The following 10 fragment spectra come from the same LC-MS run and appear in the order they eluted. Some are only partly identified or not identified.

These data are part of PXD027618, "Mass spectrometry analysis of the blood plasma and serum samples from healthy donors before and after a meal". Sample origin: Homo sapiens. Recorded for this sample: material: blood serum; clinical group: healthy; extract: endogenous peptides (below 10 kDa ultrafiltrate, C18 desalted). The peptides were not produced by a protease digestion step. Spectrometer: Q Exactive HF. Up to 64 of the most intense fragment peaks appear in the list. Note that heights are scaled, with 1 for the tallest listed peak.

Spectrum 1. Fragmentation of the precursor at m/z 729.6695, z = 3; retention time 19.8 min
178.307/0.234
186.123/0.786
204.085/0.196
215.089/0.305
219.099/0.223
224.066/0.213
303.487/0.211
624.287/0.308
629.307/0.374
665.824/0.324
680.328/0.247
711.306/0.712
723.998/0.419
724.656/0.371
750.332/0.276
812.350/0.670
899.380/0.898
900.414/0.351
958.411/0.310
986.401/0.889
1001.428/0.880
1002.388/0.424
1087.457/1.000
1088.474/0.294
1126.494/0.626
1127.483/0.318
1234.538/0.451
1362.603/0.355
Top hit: GKSSSYSKQFTSSTSYNRGD
Chance of being right: 90%
Alternative assignments: none in contention
Modified residues: none | Cleavages seen: 8 of 19 | Taxon: Homo sapiens | Measured neutral mass: 2185.987 Da
Peaks accounted for: b2 at 186.123 | y6 at 711.306 | parent-NH3+++ at 723.998 | y7 at 812.350 | y8 at 899.380 | y9 at 986.401 | y18++ at 1001.428 | y10 at 1087.457 | y11 at 1234.538 | y12 at 1362.603

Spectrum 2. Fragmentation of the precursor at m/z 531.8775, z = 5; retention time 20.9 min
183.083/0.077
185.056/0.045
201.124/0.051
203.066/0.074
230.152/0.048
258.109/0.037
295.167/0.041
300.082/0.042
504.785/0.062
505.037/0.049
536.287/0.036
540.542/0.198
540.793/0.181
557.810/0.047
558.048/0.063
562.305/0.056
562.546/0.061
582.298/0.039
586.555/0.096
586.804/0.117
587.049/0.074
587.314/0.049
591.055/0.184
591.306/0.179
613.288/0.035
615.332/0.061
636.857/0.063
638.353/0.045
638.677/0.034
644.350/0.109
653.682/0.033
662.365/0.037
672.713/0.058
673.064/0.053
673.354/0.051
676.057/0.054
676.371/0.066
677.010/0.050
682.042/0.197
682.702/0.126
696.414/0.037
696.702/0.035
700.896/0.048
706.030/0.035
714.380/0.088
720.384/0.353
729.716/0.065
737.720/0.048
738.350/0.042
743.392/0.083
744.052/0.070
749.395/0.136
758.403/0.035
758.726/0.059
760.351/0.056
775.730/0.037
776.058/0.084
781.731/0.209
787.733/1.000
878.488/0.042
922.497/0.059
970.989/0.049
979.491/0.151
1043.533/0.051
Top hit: SSTKGQTKRNLAKGKEESLDSDLY
Chance of being right: 90%
Alternative assignments: none in contention
Modified residues: none | Cleavages seen: 8 of 23 | Taxon: Homo sapiens | Measured neutral mass: 2654.351 Da
Peaks accounted for: b3-H2O at 258.109 | y2 at 295.167 | b10-NH3++ at 536.287 | b17+++ at 615.332 | b12++ at 636.857 | b18+++ at 644.350 | b19+++ at 682.042 | b13++ at 700.896 | b20+++ at 720.384 | b21+++ at 749.395 | b22+++ at 787.733 | b17++ at 922.497

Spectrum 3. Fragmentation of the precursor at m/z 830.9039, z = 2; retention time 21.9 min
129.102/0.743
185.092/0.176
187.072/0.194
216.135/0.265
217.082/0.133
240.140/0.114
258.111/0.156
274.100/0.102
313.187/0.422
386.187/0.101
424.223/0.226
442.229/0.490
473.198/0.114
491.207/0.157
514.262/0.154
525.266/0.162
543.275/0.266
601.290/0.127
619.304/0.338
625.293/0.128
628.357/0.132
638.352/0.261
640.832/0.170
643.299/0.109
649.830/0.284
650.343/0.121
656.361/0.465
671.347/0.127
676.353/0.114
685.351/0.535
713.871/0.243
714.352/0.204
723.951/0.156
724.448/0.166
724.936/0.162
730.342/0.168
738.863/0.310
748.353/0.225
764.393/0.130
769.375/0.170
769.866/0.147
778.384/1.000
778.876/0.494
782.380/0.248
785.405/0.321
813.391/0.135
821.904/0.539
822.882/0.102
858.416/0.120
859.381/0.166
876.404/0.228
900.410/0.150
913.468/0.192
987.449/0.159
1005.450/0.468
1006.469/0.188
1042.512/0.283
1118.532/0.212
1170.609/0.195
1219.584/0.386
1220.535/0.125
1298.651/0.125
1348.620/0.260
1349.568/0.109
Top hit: PSKETIEQEKQAGES
Chance of being right: 99%
Alternative assignments: none in contention
Modified residues: none | Cleavages seen: 14 of 14 | Taxon: Homo sapiens | Measured neutral mass: 1659.793 Da
Peaks accounted for: b2 at 185.092 | int(GE) at 187.072 | int(SK) at 216.135 | y2-H2O at 217.082 | int(EQ) at 258.111 | y3-H2O at 274.100 | b3 at 313.187 | b4-H2O at 424.223 | b4 at 442.229 | y5-H2O at 473.198 | y5 at 491.207 | int(QEKQ) at 514.262 | b5-H2O at 525.266 | b5 at 543.275 | y6-H2O at 601.290 | y6 at 619.304 | b6-H2O at 638.352 | b11-H2O++ at 640.832 | b11++ at 649.830 | b6 at 656.361 | b12-H2O++ at 676.353 | b12++ at 685.351 | b13++ at 713.871 | y7-H2O at 730.342 | y13++ at 738.863 | y7 at 748.353 | b14-H2O++ at 769.375 | b14-NH3++ at 769.866 | b14++ at 778.384 | y14++ at 782.380 | b7 at 785.405 | parent-H2O++ at 821.904 | y8-NH3 at 859.381 | y8 at 876.404 | b8 at 913.468 | y9-H2O at 987.449 | y9 at 1005.450 | b9 at 1042.512 | y10 at 1118.532 | b10 at 1170.609 | y11 at 1219.584 | b11 at 1298.651 | y12 at 1348.620

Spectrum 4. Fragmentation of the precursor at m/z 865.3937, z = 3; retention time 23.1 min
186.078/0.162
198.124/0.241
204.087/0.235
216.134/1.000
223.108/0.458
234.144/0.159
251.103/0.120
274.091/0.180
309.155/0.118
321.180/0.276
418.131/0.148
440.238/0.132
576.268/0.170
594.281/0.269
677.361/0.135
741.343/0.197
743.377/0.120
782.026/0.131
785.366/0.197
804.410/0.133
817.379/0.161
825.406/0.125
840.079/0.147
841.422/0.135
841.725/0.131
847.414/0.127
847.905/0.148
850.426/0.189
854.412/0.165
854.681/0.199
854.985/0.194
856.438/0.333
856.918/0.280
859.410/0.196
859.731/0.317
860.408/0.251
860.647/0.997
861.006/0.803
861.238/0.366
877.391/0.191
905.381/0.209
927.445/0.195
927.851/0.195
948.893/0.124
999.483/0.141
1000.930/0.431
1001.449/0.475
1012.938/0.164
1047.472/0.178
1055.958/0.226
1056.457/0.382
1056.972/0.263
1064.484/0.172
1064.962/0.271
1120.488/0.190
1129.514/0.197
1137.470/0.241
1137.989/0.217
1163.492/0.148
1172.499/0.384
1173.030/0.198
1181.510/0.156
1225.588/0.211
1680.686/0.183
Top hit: SYSKQFTSSTSYNRGDSTFESKS
Chance of being right: 90%
Alternative assignments: none in contention
Modified residues: none | Cleavages seen: 8 of 22 | Taxon: Homo sapiens | Measured neutral mass: 2593.159 Da
Peaks accounted for: y2-H2O at 216.134 | a2 at 223.108 | y2 at 234.144 | b2 at 251.103 | y3 at 321.180 | b5-H2O at 576.268 | b5 at 594.281 | b6 at 741.343 | y21+++ at 782.026 | y7 at 785.366 | b15++ at 847.905 | parent-NH3+++ at 859.731 | y18++ at 1000.930 | y19-H2O++ at 1055.958 | y19-NH3++ at 1056.457 | b19-NH3++ at 1064.484 | y19++ at 1064.962 | y20-NH3++ at 1120.488 | b21-NH3++ at 1172.499

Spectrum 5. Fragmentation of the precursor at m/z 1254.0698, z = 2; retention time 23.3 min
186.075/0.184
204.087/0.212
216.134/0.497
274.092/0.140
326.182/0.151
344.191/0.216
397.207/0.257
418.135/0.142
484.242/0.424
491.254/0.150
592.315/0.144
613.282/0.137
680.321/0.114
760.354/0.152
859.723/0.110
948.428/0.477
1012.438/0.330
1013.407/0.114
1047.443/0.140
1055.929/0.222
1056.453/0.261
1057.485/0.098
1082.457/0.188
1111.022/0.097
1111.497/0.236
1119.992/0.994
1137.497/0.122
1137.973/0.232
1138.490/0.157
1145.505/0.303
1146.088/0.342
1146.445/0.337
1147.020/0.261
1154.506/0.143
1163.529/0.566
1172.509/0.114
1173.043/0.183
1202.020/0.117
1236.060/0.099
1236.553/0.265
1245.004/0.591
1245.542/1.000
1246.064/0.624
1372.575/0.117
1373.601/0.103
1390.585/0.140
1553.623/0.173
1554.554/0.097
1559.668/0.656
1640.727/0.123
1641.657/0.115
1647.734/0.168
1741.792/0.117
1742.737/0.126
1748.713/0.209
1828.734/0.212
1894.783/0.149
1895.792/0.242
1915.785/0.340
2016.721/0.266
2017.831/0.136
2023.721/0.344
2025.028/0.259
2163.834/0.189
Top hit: SKQFTSSTSYNRGDSTFESKSY
Chance of being right: 99%
Alternative assignments: none in contention
Modified residues: none | Cleavages seen: 12 of 21 | Taxon: Homo sapiens | Measured neutral mass: 2506.125 Da
Peaks accounted for: b2 at 216.134 | b3-H2O at 326.182 | b3 at 344.191 | y3 at 397.207 | y4 at 484.242 | b4 at 491.254 | b5 at 592.315 | y5 at 613.282 | y6 at 760.354 | y8 at 948.428 | b18++ at 1012.438 | b19-NH3++ at 1047.443 | y19++ at 1082.457 | b20-H2O++ at 1111.022 | b20-NH3++ at 1111.497 | y20-H2O++ at 1137.497 | y20-NH3++ at 1137.973 | b21-H2O++ at 1154.506 | b21++ at 1163.529 | y21-NH3++ at 1202.020 | parent-NH3++ at 1245.542 | y12-NH3 at 1373.601 | y14 at 1640.727 | y15 at 1741.792

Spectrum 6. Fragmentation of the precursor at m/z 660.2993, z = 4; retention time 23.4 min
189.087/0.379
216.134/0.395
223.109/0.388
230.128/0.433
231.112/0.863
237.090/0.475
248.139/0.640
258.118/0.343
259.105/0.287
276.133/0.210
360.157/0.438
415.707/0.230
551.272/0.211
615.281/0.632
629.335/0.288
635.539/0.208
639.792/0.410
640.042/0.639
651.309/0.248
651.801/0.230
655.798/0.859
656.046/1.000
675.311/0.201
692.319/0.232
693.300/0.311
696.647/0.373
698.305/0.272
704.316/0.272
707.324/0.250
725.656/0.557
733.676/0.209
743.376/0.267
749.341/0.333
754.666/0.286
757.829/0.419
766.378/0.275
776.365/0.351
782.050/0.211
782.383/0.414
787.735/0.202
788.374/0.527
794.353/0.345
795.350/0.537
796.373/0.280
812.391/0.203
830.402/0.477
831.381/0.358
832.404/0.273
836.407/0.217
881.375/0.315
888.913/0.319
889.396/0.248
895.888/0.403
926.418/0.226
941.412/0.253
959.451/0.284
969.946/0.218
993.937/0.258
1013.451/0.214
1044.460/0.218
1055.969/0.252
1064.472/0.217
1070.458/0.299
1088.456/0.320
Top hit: QFTSSTSYNRGDSTFESKSYKM[Oxidation]A
Chance of being right: 99%
Alternative assignments: none in contention
Modified residues: oxidation on M22 | Cleavages seen: 11 of 22 | Taxon: Homo sapiens | Measured neutral mass: 2637.168 Da
Peaks accounted for: int(TS) at 189.087 | int(SK) at 216.134 | y2 at 237.090 | a2 at 248.139 | b2-NH3 at 259.105 | b2 at 276.133 | b3-NH3 at 360.157 | y7++ at 415.707 | y5 at 615.281 | parent-H2O++++ at 655.798 | parent-NH3++++ at 656.046 | b18+++ at 675.311 | y18+++ at 696.647 | b19+++ at 704.316 | y19+++ at 725.656 | y6 at 743.376 | y20+++ at 754.666 | b14-H2O++ at 757.829 | y7-H2O at 812.391 | y7 at 830.402 | b16-H2O++ at 895.888 | y16-H2O++ at 941.412 | y8 at 959.451 | y17++ at 993.937 | y18++ at 1044.460 | b19++ at 1055.969

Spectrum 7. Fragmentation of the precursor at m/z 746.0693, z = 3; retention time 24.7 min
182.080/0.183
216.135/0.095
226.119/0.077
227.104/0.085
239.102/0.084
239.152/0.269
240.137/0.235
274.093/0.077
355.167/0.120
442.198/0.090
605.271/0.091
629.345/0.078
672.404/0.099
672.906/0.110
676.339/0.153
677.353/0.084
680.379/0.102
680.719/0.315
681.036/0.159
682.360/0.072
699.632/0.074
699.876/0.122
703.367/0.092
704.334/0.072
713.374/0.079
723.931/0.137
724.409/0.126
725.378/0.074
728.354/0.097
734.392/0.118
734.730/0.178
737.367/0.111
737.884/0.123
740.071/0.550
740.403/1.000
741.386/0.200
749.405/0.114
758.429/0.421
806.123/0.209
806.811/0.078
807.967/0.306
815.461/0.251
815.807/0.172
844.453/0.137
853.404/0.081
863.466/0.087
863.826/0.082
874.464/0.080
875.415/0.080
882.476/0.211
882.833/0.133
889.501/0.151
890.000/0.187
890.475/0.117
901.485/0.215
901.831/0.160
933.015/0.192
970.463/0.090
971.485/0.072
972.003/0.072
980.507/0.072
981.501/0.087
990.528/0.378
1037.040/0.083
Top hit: QKDSYVGDEAQSKRGILTLK
Chance of being right: 90%
Alternative assignments: none in contention
Modified residues: none | Cleavages seen: 6 of 19 | Measured neutral mass: 2235.186 Da
Peaks accounted for: int(SK) at 216.135 | b2-H2O at 239.152 | b2-NH3 at 240.137 | b3-NH3 at 355.167 | b4-NH3 at 442.198 | y12++ at 672.404 | y12++ 13C at 672.906 | b6-NH3 at 704.334 | parent-H2O+++ at 740.071 | parent-NH3+++ at 740.403 | y14++ at 758.429 | y15++ at 807.967 | y16++ at 889.501 | y16++ 13C at 890.000 | y17++ at 933.015 | b18-NH3++ at 980.507 | y18++ at 990.528 | b19-NH3++ at 1037.040

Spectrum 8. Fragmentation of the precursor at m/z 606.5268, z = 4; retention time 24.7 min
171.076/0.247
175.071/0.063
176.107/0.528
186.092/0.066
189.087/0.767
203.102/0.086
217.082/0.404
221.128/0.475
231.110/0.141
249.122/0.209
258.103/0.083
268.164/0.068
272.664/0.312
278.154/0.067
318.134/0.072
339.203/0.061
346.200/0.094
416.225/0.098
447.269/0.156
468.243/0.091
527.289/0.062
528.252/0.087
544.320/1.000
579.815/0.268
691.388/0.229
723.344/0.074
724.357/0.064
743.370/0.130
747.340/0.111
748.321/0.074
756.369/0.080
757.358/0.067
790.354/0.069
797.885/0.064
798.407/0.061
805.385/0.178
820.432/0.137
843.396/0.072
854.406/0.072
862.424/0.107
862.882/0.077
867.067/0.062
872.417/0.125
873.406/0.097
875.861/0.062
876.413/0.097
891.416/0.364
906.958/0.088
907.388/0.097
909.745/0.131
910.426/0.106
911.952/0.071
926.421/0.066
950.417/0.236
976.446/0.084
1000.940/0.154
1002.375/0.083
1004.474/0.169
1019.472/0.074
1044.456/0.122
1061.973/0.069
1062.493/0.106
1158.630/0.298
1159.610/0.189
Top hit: FTSSTSYNRGDSTFESKSYKM
Chance of being right: 90%
Alternative assignments: none in contention
Modified residues: none | Cleavages seen: 9 of 20 | Taxon: Homo sapiens | Measured neutral mass: 2422.078 Da
Peaks accounted for: a2 at 221.128 | b2-H2O at 231.110 | b2 at 249.122 | y2 at 278.154 | y4 at 528.252 | y6 at 743.370 | y7-H2O at 854.406 | y7 at 872.417 | b16-NH3++ at 875.861 | y16++ at 950.417 | y17++ at 1000.940 | y8 at 1019.472 | b9 at 1044.456

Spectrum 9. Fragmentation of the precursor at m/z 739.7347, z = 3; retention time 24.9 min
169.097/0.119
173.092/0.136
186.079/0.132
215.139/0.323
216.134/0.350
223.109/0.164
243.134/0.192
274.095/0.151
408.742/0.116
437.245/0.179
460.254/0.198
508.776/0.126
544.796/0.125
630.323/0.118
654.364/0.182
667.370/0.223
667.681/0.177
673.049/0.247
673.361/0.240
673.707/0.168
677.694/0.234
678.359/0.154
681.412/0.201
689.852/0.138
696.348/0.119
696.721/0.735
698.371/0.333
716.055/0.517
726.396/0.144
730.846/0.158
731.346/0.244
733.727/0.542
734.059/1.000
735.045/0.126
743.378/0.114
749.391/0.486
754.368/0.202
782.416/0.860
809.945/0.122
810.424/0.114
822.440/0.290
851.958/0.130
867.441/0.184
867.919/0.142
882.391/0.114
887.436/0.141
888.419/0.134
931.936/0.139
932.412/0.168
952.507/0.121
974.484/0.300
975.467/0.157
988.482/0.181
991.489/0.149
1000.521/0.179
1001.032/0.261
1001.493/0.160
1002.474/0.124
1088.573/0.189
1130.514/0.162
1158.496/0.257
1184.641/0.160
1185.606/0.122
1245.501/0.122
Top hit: EAPSLRPAPPPISGGGYRARPA
Chance of being right: 60%
Alternative assignments: none in contention
Measured neutral mass: 2216.182 Da
Peaks accounted for: y2-H2O at 169.097 | a2 at 173.092 | b9++ at 460.254 | b10++ at 508.776 | y14-NH3++ at 689.852 | y14++ at 698.371 | parent-H2O+++ at 733.727 | parent-NH3+++ at 734.059 | y16++ at 782.416 | b8 at 822.440 | y17-NH3++ at 851.958 | y9-NH3 at 887.436 | y10-NH3 at 974.484 | y10 at 991.489 | y20-NH3++ at 1000.521

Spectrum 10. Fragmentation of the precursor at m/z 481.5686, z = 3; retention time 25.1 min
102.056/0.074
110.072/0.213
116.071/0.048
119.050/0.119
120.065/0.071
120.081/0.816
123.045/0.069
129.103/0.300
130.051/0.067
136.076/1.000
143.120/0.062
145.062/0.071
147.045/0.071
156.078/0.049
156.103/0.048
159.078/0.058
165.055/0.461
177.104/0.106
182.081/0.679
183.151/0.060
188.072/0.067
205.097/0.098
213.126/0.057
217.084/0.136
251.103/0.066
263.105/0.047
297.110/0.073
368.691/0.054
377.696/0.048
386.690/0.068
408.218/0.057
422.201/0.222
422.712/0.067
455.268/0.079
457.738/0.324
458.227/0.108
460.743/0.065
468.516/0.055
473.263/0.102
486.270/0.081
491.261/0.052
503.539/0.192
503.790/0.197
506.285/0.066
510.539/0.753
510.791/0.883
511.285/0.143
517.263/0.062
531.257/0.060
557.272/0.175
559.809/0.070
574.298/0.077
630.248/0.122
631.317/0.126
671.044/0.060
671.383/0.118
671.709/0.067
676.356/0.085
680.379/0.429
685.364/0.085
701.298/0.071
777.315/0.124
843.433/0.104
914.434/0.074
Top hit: ADRVDKSAVGFDY
Chance of being right: 90%
Alternative assignments: none in contention
Modified residues: none | Cleavages seen: 5 of 12 | Taxon: Homo sapiens | Measured neutral mass: 1441.684 Da
Peaks accounted for: immonium F at 120.081 | immonium Y at 136.076 | a2 at 159.078 | y1 at 182.081 | y2 at 297.110 | b7-H2O++ at 377.696 | b10-H2O++ at 491.261 | b5 at 557.272 | b12++ at 631.317 | b6 at 685.364 | b8 at 843.433